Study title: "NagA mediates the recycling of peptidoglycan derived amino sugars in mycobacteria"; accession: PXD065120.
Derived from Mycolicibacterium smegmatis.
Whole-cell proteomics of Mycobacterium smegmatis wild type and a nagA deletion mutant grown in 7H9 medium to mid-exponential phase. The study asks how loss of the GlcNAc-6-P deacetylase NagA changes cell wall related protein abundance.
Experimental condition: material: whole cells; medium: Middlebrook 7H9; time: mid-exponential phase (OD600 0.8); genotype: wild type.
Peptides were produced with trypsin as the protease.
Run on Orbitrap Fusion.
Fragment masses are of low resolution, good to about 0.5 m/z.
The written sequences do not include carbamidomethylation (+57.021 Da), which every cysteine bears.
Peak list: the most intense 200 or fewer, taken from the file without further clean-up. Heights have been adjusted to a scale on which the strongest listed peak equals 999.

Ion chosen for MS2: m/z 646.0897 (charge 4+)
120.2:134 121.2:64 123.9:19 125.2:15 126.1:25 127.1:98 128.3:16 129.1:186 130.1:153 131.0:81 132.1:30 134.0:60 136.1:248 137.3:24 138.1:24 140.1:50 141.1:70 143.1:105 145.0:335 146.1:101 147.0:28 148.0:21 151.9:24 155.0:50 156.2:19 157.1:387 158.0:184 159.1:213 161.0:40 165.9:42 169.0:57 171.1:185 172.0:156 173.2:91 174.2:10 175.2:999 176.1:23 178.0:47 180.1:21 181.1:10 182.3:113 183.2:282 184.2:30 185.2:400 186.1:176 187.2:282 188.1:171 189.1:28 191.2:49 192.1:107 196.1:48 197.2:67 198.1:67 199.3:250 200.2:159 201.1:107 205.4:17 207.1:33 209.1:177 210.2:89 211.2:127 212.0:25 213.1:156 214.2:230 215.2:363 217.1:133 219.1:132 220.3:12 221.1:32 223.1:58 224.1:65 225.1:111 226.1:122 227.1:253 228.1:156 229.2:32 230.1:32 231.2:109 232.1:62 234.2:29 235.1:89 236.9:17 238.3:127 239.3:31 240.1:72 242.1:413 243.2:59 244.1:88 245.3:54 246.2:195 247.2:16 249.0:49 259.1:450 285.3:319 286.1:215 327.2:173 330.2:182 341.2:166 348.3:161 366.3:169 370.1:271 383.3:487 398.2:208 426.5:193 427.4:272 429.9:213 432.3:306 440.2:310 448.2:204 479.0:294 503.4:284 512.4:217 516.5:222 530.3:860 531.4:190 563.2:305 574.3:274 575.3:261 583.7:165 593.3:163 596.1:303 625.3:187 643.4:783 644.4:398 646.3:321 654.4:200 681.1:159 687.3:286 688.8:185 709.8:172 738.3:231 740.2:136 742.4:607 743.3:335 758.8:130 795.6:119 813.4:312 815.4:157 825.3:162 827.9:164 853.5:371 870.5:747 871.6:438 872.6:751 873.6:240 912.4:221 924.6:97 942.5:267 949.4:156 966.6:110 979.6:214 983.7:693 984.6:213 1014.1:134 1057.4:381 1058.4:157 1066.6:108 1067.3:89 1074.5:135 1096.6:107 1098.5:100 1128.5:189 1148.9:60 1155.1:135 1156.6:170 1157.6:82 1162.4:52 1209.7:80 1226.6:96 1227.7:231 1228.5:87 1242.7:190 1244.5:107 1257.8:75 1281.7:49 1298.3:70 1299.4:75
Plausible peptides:
  SGNADELREELGDVLLQVLFHAR (99%)
Chemical formula: C112H181N33O37
Calculated mass: 2580.3296 Da
Mass error: +0.0 ppm
Explained intensity: 36%
Cleavages seen: 14 of 22
Source protein: Nucleoside triphosphate pyrophosphohydrolase (mazG, A0R3C4)
Species: Mycolicibacterium smegmatis
Observed mass: 2580.330 Da
Interpreted peaks: 175.2 -> y1, 530.3 -> y4, 643.4 -> y5, 870.5 -> y7, 983.7 -> y8, 742.4 -> y6, 383.3 -> y3, 259.1 -> b3, 871.6 -> y7 isotope, 242.1 -> b3-NH3, 644.4 -> y5 isotope, 157.1 -> y1-H2O, 853.5 -> y7-NH3, 145.0 -> b2, 743.3 -> y6 isotope, 813.4 -> y21+++, 687.3 -> b7, 574.3 -> b6, 512.4 -> y4-H2O, 984.6 -> y8 isotope, 246.2 -> y2, 531.4 -> y4 isotope, 330.2 -> b4, 366.3 -> y3-NH3, 815.4 -> a8, 120.2 -> immonium F, 966.6 -> y8-NH3, 1096.6 -> y9, 127.1 -> b2-H2O, 1162.4 -> y20++